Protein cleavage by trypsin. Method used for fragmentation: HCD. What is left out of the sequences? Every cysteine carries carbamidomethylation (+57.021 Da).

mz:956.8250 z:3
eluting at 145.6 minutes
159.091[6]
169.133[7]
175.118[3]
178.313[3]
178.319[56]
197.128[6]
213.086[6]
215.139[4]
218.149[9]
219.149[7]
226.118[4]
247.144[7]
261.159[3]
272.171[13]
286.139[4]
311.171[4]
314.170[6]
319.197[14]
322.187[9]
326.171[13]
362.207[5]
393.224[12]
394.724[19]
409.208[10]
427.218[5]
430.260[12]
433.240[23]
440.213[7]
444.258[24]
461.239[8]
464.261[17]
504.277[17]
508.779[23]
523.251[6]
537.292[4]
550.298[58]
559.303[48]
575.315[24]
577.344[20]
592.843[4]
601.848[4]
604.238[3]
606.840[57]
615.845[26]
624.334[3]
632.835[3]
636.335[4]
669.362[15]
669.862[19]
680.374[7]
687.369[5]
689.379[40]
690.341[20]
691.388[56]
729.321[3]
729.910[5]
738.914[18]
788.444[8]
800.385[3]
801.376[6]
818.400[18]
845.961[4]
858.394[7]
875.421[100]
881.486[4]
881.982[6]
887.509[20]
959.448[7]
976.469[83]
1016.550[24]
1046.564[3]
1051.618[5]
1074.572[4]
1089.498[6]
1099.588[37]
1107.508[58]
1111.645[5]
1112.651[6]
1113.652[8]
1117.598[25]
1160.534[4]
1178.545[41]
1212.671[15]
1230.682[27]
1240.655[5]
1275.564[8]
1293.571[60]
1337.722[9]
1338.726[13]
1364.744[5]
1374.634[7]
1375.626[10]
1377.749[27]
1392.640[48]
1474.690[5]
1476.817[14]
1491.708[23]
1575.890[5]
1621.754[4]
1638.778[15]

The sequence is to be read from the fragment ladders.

The uncharged mass of the precursor at m/z 956.8250 (3+) is 2867.453 Da.

From the C-terminus, the y series, with water plus one proton (19.018) as its origin:
y2 218.149: +199.131 = a gap that may be A + K (this step gives no order)
y3 319.197: +101.048 = T
y4 433.240: +114.043 = N
y5 504.277: +71.037 = A
y6 575.315: +71.038 = A
y7 690.341: +115.026 = D
y8 818.400: +128.059 = Q
y9 875.421: +57.021 = G
y10 976.469: +101.048 = T
y11 1107.508: +131.039 = M
y12 1178.545: +71.037 = A
y13 1293.571: +115.026 = D
y14 1392.640: +99.069 = V
y15 1491.708: +99.068 = V
y16 1638.778: +147.070 = F
Beyond the last y ion, up to the whole peptide (MH+): 1229.68 = an unresolved gap

b fragments, read from the N-terminus, starting with one proton (1.007):
b 322.187: +321.180 = an unresolved gap
b 393.224: +71.037 = A
b 464.261: +71.037 = A
b 577.344: +113.083 = L/I
b 691.388: +114.044 = N
b 788.444: +97.056 = P
b 887.509: +99.065 = V
b 1016.550: +129.041 = E
b 1117.598: +101.048 = T
b 1230.682: +113.084 = L/I
b 1377.749: +147.067 = F
b 1476.817: +99.068 = V
b 1575.890: +99.073 = V

What the steps support is <321.180>AALNPVETLFVVDAMTGQDAANT<199.131>; they leave the rest open. Leu and Ile weigh the same, so both are written L.

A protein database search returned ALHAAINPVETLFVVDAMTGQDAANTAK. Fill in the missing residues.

- ALH: calculated 321.180, observed 321.180
- AK: calculated 199.132, observed 199.131
Peptide mass: 2867.449 Da (calculated).

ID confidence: 99%
Labelled peaks:
169.133	int(PV-28)
197.128	int(PV)
215.139	int(TL)
218.149	y2
219.149	int(FV-28)
247.144	int(FV)
261.159	int(LF)
286.139	int(VDA)
311.171	int(NPV)
314.170	int(VVD)
319.197	y3
322.187	b3
326.171	int(PVE)
362.207	int(TLF)
393.224	b4
394.724	b8^2
427.218	int(PVET)
433.240	y4
440.213	int(NPVE)
444.258	b9^2
461.239	int(FVVD)
464.261	b5
504.277	y5
508.779	b10^2
550.298	b11-18^2
559.303	b11^2
575.315	y6
577.344	b6
606.840	b12-18^2
615.845	b12^2
680.374	b13-18^2
687.369	int(PVETLF)
689.379	b13^2
690.341	y7
691.388	b7
729.910	b14-18^2
738.914	b14^2
788.444	b8
800.385	y8-18
801.376	y8-17
818.400	y8
845.961	b16^2
858.394	y9-17
875.421	y9
881.486	b17^2
881.982	b17^2 isotope
887.509	b9
959.448	y10-17
976.469	y10
1016.550	b10
1089.498	y11-18
1099.588	b11-18
1107.508	y11
1117.598	b11
1160.534	y12-18
1178.545	y12
1212.671	b12-18
1230.682	b12
1275.564	y13-18
1293.571	y13
1374.634	y14-18
1375.626	y14-17
1377.749	b13
1392.640	y14
1474.690	y15-17
1476.817	b14
1491.708	y15
1575.890	b15
1621.754	y16-17
1638.778	y16